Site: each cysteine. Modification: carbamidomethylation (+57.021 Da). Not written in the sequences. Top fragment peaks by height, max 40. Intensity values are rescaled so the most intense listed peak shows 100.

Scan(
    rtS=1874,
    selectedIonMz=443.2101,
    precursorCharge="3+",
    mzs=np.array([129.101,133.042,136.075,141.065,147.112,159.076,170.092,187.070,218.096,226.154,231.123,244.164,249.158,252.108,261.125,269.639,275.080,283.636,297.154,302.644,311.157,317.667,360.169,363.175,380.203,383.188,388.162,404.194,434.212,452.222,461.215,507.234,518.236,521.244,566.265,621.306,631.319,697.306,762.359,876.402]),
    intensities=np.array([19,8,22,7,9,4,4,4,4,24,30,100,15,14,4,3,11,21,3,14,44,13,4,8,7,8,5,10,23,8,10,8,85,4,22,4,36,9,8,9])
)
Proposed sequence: ADKHNMLGGCPK - 99%
PTMs: only the fixed ones; Molecular formula: C54H90N18O17S2; Theoretical neutral mass: 1326.6173 Da; Mass error: -6.6 ppm; Explained intensity: 71%; Cleavages seen: 10 of 11; Species: Schistosoma japonicum; Measured neutral mass: 1326.608 Da; Peptide ends: one end was not made by the enzyme; Order not shown by the fragments: A1-D2
Matched peaks:
- 147.112: y1
- 244.164: y2
- 404.194: y3
- 461.215: y4
- 518.236: y5
- 631.319: y6
- 762.359: y7
- 876.402: y8
- 507.234: y9^2
- 187.070: b2
- 452.222: b4
- 566.265: b5
- 283.636: b5^2
- 697.306: b6
- 434.212: b8^2
- 129.101: y1-18
- 226.154: y2-18
- 297.154: b3-18
- 159.076: a2
- 252.108: int HN
- 275.080: int GGC
- 380.203: int KHN
- 388.162: int LGGC
- 133.042: immonium C(cam)

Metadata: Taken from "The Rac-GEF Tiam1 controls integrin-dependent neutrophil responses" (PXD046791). The sample was obtained from Mus musculus. Conditions of this sample: material: neutrophils; treatment: fMLP; bait GST-Rac1-G15A; extract: GST-Rac1-G15A pull-down, high-pH reversed-phase fractions. The protein sample was treated with trypsin for digestion. Which instrument and fragmentation? Orbitrap Fusion Lumos and HCD.